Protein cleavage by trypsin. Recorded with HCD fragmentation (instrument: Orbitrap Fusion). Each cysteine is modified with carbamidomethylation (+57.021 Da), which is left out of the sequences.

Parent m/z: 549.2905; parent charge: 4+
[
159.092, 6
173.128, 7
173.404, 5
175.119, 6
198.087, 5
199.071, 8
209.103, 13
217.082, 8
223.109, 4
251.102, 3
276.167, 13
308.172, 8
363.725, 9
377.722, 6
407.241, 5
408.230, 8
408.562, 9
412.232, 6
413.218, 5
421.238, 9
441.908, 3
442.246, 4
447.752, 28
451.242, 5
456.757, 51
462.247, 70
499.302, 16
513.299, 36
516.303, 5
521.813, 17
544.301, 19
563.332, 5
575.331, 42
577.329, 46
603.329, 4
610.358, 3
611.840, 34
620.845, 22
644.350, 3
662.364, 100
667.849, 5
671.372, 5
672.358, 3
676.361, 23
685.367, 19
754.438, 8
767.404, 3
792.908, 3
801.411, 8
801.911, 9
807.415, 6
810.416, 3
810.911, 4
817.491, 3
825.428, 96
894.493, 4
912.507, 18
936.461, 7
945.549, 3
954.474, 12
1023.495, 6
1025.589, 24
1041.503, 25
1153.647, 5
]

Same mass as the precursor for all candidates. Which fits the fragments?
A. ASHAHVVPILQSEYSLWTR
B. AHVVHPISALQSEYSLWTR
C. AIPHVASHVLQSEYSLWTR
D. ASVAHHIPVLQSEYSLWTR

Choose B, AHVVHPISALQSEYSLWTR. A count of matched b and y ions gives 18 for A, 25 for B, 18 for C and 18 for D.

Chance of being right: 99%
Marked peaks:
y1: 175.119
y2: 276.167
y3: 462.247
y4: 575.331
y5: 662.364
y6: 825.428
y6++: 413.218
y7: 954.474
y8: 1041.503
b2: 209.103
b3: 308.172
b4: 407.241
b5: 544.301
b7: 754.438
b7++: 377.722
b8++: 421.238
b9: 912.507
b9++: 456.757
b10: 1025.589
b10++: 513.299
b11: 1153.647
b11++: 577.329
b12++: 620.845
b13++: 685.367
b15++: 810.416
y5-H2O: 644.350
y6-H2O: 807.415
y7-H2O: 936.461
y8-H2O: 1023.495
b8-H2O++: 412.232
b9-H2O: 894.493
b9-H2O++: 447.752
b12-H2O++: 611.840
b13-H2O++: 676.361
b15-H2O++: 801.411
a5: 516.303
internal SE-H2O: 199.071
internal SE: 217.082
internal YS-CO: 223.109
internal YS: 251.102
internal PISALQ: 610.358
immonium W: 159.092
b15-H2O++ isotope: 801.911
b15++ isotope: 810.911